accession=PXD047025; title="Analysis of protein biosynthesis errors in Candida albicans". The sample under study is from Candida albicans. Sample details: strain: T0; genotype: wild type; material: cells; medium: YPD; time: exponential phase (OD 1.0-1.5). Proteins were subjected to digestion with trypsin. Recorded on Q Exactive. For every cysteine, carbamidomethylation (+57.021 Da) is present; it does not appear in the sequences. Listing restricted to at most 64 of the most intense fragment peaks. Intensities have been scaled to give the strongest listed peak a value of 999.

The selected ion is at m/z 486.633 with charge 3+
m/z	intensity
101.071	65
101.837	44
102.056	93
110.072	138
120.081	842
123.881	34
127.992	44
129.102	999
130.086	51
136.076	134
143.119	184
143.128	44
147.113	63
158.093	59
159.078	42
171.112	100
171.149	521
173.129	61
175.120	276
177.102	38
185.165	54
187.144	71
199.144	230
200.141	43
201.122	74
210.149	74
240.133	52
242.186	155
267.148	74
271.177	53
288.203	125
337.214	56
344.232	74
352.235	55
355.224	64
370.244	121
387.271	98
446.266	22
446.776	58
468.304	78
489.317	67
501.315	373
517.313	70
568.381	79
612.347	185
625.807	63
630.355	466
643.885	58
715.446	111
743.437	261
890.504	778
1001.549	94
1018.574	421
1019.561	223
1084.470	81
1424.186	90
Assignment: VVLKQFLENVIR (0.99)
Modified residues: none | Theoretical neutral mass: 1456.8766 Da | Explained intensity: 62% | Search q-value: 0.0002 | Protein: Histone H4 (HHF1, Q59VN4) | Residues: 59-70 | Species: Candida albicans | Observed mass: 1456.877 Da
Ion assignments: 120.08 (imm. F), 890.50 (y7), 171.15 (a2), 630.36 (y5), 1018.57 (y8), 501.32 (y4), 175.12 (y1), 743.44 (y6), 199.14 (b2), 612.35 (y5-H2O), 242.19 (int. LK), 288.20 (y2), 370.24 (y3-NH3), 715.45 (b6), 387.27 (y3), 1001.55 (y8-NH3), 102.06 (imm. E), 568.38 (b5), 517.31 (int. LKQF), 101.07 (imm. Q), 158.09 (y1-NH3), 271.18 (y2-NH3)